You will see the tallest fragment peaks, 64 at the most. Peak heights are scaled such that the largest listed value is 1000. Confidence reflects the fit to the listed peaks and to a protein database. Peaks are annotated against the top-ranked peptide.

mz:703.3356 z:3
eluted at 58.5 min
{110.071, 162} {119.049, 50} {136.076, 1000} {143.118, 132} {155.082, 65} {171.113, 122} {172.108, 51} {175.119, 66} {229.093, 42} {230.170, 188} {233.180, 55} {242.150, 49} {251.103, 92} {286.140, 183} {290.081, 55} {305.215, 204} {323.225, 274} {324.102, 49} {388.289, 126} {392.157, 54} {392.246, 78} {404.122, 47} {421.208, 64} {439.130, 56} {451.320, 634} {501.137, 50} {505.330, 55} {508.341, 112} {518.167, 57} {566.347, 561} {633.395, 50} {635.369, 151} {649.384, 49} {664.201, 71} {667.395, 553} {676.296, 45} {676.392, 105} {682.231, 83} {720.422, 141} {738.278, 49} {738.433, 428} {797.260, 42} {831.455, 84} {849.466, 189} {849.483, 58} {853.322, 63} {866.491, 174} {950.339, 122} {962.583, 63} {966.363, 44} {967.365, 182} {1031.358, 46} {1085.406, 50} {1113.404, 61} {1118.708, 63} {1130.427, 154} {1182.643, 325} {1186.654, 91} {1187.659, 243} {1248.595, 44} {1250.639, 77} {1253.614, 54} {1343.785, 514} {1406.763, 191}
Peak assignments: y1 +K[TMTpro] at 451.32 | y2 +D at 566.35 | y3 +T at 667.40 | y4 +A at 738.43 | y5 +Q at 866.49 | b2 +VA at 171.11 | b3 +D at 286.14 | b6 +YC[Carbamidomethyl]E at 738.28 | b8 +NN at 966.36 | y3-H2O at 649.38 | y4-H2O at 720.42 | y5-NH3 at 849.47 | a2 at 143.12 | int(NN) at 229.09 | int(IQ) at 242.15 | int(C[Carbamidomethyl]E) at 290.08 | int(YC[Carbamidomethyl]) at 324.10 | int(NNY) at 392.16 | int(C[Carbamidomethyl]EN) at 404.12 | int(DYC[Carbamidomethyl]) at 439.13 | int(C[Carbamidomethyl]ENN) at 518.17 | imm. Y at 136.08 | whole tag at 305.22
Matches: {"VADYC[Carbamidomethyl]ENNYIQATDK[TMTpro]": 0.99}
Elemental formula: C84[13C]7H139N21[15N]2O32S | Calculated monoisotopic mass: 2106.9853 Da | Protein match: Abl interactor 1 (Abi1, Q9QZM5) | Location: 29-43 | Taxon: Rattus norvegicus

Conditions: This sample is of Rattus norvegicus origin. Conditions of this sample: material: hippocampus; time: young adult (8 weeks old at start); tmt mix: ethanol gavage and water gavage rats; fraction: 8. The digesting enzyme was trypsin. Mass spectrometer used: Q Exactive HF.